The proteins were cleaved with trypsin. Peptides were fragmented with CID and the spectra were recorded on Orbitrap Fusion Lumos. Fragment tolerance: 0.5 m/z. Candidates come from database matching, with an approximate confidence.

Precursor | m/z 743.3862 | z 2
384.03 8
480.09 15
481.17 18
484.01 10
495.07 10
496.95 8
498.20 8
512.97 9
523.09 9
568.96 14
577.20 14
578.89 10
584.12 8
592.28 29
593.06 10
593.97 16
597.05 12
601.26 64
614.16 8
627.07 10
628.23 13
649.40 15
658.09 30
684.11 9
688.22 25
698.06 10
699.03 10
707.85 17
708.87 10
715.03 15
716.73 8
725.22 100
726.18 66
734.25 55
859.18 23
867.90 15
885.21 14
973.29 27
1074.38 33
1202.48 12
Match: GLLQTNGNSPDTLR (confident)
Calculated mass: 1484.7583 Da; Backbone bonds with an ion: 9 of 13; Organism: Mus musculus; Measured neutral mass: 1484.758 Da; Cleavage: one end was not made by the enzyme; Order not fixed by the main ion series: P10-R14
Ions assigned:
384.03 8 a4
480.09 15 ?
481.17 18 ?
484.01 10 ?
495.07 10 b5-H2O
496.95 8 ?
498.20 8 ?
512.97 9 b5
523.09 9 ?
568.96 14 ?
577.20 14 ?
578.89 10 ?
584.12 8 y5-NH3
592.28 29 ?
593.06 10 ?
593.97 16 ?
597.05 12 ?
601.26 64 y5
614.16 8 ?
627.07 10 b6
628.23 13 ?
649.40 15 y12-H2O²⁺
658.09 30 y12²⁺
684.11 9 b7
688.22 25 y6
698.06 10 ?
699.03 10 ?
707.85 17 ?
708.87 10 ?
715.03 15 y13²⁺
716.73 8 ?
725.22 100 ?
726.18 66 ?
734.25 55 precursor-H2O²⁺
859.18 23 y8
867.90 15 ?
885.21 14 b9
973.29 27 y9
1074.38 33 y10
1202.48 12 y11